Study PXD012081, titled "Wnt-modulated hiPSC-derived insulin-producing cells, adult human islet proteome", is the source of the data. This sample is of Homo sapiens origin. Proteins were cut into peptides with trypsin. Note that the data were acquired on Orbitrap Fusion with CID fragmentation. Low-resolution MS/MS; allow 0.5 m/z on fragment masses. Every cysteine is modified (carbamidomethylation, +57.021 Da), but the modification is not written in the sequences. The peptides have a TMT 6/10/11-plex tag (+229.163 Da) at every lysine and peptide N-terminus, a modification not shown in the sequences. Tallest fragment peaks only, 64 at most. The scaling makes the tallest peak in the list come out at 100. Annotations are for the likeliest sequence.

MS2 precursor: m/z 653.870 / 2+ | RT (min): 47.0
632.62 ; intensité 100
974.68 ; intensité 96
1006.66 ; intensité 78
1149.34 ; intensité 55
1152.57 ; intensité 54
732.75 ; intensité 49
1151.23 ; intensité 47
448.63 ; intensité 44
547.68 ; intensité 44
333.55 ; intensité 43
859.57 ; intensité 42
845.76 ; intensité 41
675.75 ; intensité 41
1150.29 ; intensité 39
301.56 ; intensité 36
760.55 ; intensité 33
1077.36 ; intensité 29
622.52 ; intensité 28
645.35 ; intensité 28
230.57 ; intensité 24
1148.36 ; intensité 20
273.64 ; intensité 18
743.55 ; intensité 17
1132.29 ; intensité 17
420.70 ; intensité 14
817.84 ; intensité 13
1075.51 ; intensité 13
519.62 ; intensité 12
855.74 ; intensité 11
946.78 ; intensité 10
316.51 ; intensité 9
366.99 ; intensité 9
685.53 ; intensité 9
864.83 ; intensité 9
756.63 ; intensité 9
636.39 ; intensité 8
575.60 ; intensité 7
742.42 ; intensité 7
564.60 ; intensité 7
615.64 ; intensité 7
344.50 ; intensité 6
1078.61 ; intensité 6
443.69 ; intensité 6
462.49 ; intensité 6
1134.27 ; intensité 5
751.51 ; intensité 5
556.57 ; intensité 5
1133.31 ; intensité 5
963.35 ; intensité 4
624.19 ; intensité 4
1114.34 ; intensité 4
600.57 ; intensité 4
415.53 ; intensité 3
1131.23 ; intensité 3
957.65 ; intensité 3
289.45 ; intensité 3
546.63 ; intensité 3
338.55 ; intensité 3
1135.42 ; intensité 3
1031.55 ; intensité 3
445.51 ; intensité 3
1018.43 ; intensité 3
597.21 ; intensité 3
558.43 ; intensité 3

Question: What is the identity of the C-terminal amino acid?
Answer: The residue is arginine (R).

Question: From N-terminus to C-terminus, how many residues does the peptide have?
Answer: Peptide length = 10 residues.

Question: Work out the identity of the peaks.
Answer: a1 (273.64); b1 (301.56); y3-NH3 (316.51); y3 (333.55); a2 (420.70); y4-NH3 (445.51); b2 (448.63); y4 (462.49); a3 (519.62); b3 (547.68); y5 (575.60); y6-NH3 (615.64); y6 (632.62); p-H2O++ (645.35); b4 (675.75); b5 (732.75); y7-NH3 (743.55); y7 (760.55); a6 (817.84); b6 (845.76); y8 (859.57); a7 (946.78); b7-NH3 (957.65); b7 (974.68); y9 (1006.66)

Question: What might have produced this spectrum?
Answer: AFVQGLETGR
ID confidence: almost certain, 99%

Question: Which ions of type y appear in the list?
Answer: y3, y4, y5, y6, y7, y8 and y9.

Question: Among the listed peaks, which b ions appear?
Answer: b1, b2, b3, b4, b5, b6 and b7.

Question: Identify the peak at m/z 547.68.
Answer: That peak, m/z 547.68, is b3: the first 3 residues (AFV), charge 1+.